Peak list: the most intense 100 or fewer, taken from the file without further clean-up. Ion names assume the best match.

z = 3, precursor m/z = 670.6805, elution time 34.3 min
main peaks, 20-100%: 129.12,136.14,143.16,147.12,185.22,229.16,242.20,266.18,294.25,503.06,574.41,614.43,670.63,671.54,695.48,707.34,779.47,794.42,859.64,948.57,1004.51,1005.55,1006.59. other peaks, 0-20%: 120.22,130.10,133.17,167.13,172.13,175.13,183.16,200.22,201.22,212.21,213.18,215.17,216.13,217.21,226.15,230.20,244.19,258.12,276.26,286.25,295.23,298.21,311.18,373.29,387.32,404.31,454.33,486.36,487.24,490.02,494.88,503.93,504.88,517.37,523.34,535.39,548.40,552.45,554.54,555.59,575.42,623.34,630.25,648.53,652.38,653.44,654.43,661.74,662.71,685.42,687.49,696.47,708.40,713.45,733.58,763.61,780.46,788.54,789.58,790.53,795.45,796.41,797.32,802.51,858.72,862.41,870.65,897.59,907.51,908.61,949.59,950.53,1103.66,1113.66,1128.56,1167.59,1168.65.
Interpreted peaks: 147.12 y1+, 523.34 y5+, 707.34 y7+, 794.42 y8+, 1004.51 y10+, 503.06 y10++, 294.25 b2+, 535.39 b5+, 652.38 b12++, 129.12 y1-H2O+, 216.13 y2-H2O+, 373.29 b3-H2O+, 167.13 a1+, 266.18 a2+, 454.33 y9++ or b8++, 552.45 y11++ or b10++, 907.51 y9+ or b8+, 1103.66 b10+ or y11+, 120.22 immonium F, 708.40 y7+ isotope, 795.45 y8+ isotope, 1005.55 y10+ isotope
Hits:
  (cam)-HVPGSPFKVPISPSSDSSK - 45%
  H(cam)VPGSPFKVPISPSSDSSK - 30%
  something else - 25%
The fragments leave the site open.
Neutral mass: 2009.020 Da

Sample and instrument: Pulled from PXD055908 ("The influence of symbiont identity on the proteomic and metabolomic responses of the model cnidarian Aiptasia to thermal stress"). Species: Exaiptasia diaphana. Sample details: material: host tissue fraction (symbionts removed). Digestion protease: trypsin. Acquisition: HCD on Orbitrap Fusion Lumos. Fragment tolerance: 0.5 m/z.